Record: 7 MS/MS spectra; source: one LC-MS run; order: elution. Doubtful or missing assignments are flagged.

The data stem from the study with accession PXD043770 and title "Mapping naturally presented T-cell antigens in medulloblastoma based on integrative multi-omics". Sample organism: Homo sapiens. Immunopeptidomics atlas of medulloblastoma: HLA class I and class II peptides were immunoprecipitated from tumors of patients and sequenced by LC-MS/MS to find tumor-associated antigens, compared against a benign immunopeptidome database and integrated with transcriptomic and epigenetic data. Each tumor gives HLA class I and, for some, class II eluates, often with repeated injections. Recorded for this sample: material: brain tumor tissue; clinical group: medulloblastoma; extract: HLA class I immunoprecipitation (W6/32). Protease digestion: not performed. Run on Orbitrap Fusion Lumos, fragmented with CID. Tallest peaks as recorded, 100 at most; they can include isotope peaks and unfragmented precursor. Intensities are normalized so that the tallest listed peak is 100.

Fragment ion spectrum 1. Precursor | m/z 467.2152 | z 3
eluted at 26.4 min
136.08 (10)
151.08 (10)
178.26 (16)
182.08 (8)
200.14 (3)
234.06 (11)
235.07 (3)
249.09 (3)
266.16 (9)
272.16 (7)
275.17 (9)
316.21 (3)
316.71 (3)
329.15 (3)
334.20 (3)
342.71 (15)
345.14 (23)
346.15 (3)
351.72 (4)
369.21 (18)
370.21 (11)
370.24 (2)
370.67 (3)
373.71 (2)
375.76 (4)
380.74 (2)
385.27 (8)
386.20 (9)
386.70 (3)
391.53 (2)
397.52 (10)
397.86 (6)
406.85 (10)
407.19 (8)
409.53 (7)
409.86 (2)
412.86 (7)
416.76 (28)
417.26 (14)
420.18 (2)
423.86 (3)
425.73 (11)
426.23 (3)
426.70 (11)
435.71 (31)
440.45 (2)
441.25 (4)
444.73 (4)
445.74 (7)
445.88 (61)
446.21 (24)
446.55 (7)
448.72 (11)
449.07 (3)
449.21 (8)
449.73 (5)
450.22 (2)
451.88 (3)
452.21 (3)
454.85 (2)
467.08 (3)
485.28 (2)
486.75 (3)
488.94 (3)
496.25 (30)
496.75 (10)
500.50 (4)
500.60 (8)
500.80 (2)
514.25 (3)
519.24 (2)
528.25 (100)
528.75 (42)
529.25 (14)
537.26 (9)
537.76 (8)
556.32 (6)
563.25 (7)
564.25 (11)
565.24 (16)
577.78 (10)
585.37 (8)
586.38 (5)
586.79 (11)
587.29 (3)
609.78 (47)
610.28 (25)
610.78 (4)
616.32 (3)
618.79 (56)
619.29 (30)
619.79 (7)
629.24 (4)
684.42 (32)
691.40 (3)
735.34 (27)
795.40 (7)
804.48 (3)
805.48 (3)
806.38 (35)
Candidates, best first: unidentified

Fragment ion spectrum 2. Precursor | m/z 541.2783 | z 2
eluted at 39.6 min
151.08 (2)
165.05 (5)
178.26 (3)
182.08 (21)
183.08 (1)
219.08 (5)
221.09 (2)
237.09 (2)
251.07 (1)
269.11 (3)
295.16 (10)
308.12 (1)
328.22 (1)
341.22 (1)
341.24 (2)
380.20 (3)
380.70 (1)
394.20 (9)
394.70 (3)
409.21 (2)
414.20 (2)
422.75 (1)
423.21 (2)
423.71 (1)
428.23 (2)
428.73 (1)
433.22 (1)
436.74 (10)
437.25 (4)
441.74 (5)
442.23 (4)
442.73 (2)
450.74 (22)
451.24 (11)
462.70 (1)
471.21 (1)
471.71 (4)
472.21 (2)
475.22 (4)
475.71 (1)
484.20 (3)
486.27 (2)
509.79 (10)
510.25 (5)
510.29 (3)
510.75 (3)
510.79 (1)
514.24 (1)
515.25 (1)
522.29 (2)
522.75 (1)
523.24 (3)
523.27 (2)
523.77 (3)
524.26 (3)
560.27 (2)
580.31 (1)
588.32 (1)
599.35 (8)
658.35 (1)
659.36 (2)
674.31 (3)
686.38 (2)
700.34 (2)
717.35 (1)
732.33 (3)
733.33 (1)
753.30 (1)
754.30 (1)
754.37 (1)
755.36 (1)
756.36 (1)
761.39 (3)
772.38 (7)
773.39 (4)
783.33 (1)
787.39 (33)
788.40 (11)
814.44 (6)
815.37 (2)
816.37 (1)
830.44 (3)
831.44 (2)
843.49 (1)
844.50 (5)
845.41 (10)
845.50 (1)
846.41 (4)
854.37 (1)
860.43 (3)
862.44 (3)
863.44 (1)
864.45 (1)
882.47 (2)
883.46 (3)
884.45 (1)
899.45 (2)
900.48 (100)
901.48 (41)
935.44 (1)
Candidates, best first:
1. KSDTQNLLY (prob. 85%)
Mods: none | Intensity explained: 59% | Order taken from the database: K1-Q5
Fragment matches: 182.08 = y1, 183.08 = y1 M+1, 295.16 = y2, 341.22 = int(NLL), 394.20 = b7++, 394.70 = b7++ M+1, 441.74 = b8-H2O++, 442.23 = b8-NH3++, 442.73 = b8-NH3++ M+1, 450.74 = b8++, 451.24 = b8++ M+1, 522.29 = y4, 560.27 = b5, 674.31 = b6, 787.39 = b7, 788.40 = b7 M+1, 882.47 = b8-H2O, 883.46 = b8-NH3, 884.45 = b8-NH3 M+1, 900.48 = b8, 901.48 = b8 M+1, 935.44 = y8-H2O
Another precursor seems to contribute: RSLEISQSY [z=2] - 269.11 = y2, 484.20 = y4, 486.27 = b4, 599.35 = b5, 686.38 = b6, 814.44 = b7

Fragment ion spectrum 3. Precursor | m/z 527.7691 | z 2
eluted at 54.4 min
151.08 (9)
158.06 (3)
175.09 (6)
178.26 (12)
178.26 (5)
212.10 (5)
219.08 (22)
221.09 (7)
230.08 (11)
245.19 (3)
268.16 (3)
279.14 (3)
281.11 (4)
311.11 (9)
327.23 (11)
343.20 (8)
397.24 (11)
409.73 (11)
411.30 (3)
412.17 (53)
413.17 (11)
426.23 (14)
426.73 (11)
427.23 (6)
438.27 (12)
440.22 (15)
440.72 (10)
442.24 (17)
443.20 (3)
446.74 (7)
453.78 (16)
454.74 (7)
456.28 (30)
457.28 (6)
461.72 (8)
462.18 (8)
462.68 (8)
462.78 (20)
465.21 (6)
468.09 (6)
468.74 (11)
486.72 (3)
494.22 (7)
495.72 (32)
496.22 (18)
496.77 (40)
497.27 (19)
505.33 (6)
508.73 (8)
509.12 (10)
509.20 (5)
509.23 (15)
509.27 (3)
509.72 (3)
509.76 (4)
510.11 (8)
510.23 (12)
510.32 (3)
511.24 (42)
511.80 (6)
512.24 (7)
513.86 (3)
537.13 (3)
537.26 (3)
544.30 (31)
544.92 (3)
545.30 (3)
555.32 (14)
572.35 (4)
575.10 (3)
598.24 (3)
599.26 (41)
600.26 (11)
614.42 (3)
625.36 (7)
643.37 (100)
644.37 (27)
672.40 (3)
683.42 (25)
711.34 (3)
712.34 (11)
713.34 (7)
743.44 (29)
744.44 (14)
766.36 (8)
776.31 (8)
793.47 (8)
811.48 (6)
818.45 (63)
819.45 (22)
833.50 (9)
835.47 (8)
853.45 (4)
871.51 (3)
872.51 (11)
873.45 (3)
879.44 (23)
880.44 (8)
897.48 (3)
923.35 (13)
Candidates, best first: not identified

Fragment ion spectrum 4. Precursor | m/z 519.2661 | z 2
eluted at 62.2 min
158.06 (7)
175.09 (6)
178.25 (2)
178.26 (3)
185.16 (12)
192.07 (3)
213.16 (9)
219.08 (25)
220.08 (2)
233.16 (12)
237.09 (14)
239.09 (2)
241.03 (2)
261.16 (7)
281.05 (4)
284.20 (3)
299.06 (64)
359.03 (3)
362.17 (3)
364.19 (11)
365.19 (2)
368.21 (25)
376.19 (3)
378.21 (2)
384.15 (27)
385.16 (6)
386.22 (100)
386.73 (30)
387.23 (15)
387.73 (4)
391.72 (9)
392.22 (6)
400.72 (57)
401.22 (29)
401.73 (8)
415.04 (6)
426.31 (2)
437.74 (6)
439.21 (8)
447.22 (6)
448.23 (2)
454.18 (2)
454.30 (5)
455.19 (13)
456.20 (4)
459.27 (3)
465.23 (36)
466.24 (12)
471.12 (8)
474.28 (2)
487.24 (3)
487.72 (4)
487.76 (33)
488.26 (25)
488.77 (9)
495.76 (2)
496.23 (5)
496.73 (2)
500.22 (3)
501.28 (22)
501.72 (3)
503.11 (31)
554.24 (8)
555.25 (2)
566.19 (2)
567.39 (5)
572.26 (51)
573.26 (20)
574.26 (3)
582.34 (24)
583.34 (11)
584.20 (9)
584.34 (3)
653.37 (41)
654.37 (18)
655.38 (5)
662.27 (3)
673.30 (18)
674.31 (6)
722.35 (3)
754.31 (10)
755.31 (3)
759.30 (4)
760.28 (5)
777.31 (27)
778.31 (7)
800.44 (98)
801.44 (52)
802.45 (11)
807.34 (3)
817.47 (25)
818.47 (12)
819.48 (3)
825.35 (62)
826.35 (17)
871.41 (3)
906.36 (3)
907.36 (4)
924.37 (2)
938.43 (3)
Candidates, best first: unassigned

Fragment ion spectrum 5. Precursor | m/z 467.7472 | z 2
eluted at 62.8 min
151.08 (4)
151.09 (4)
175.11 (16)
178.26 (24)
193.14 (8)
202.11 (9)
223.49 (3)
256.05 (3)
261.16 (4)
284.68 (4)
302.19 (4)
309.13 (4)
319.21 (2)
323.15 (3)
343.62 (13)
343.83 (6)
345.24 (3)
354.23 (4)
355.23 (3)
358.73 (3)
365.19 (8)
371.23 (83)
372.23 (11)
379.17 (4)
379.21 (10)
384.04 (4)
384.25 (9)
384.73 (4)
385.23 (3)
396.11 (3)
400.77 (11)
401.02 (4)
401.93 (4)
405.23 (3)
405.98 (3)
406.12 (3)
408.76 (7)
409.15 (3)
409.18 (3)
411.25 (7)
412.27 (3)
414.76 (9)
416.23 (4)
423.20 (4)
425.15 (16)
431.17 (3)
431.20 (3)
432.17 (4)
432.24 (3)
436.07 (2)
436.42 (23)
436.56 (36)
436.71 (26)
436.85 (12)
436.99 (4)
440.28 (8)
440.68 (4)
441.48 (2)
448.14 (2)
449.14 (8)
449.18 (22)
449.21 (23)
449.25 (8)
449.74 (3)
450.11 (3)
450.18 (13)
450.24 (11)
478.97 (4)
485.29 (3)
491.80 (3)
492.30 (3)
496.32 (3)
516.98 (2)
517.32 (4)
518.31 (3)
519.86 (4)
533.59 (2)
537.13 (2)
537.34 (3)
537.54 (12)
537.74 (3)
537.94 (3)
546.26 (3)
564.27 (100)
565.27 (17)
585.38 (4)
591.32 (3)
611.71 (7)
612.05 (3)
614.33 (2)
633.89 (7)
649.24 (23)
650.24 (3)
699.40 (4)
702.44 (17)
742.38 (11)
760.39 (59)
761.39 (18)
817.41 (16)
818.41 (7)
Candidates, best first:
1. FLSDTPVGV (prob. 70%)
Fragment matches: 175.11 = y2, 261.16 = b2, 371.23 = y4, 372.23 = y4 M+1, 546.26 = b5-H2O, 564.27 = b5, 565.27 = b5 M+1, 742.38 = b7-H2O, 760.39 = b7, 761.39 = b7 M+1, 817.41 = b8, 818.41 = b8 M+1

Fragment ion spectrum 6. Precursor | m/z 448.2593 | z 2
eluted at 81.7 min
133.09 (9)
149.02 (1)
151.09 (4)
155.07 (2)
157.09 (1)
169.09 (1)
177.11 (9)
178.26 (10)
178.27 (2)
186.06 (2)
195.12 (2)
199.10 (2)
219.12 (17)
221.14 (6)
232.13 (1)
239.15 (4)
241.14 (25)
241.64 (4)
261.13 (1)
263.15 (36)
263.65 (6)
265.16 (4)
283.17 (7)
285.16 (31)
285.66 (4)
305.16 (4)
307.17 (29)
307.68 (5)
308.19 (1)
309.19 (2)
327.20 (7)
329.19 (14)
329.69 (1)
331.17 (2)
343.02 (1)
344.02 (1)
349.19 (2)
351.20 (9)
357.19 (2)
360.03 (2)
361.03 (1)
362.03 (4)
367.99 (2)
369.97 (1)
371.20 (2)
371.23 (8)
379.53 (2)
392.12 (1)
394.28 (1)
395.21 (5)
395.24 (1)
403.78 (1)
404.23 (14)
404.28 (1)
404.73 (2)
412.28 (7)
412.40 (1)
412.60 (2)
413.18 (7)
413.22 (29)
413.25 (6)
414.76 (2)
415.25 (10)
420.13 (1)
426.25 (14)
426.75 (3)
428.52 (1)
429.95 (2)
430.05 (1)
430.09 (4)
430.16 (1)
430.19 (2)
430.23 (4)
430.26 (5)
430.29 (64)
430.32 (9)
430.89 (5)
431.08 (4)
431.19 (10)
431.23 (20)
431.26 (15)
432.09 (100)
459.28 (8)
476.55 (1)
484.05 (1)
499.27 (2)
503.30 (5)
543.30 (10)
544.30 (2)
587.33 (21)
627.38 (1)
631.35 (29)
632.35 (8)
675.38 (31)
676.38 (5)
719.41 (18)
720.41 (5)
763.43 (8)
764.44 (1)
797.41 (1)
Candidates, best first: unknown

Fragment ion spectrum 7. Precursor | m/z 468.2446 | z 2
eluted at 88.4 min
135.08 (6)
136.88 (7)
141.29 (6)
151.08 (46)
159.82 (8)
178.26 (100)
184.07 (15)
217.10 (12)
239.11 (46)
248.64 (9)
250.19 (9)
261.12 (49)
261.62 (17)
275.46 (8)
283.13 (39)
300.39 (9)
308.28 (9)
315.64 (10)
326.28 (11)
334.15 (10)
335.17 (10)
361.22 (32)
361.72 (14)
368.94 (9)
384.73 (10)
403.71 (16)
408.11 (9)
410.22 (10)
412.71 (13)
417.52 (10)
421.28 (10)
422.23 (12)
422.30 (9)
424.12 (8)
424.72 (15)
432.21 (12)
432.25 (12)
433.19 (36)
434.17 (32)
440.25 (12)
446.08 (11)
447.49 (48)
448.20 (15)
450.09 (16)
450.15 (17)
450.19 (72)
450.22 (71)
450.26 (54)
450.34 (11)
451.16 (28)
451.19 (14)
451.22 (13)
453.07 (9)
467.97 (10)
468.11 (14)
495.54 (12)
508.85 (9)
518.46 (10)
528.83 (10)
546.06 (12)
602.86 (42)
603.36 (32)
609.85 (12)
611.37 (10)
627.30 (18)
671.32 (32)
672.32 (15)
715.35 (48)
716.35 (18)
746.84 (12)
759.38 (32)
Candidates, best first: no reliable match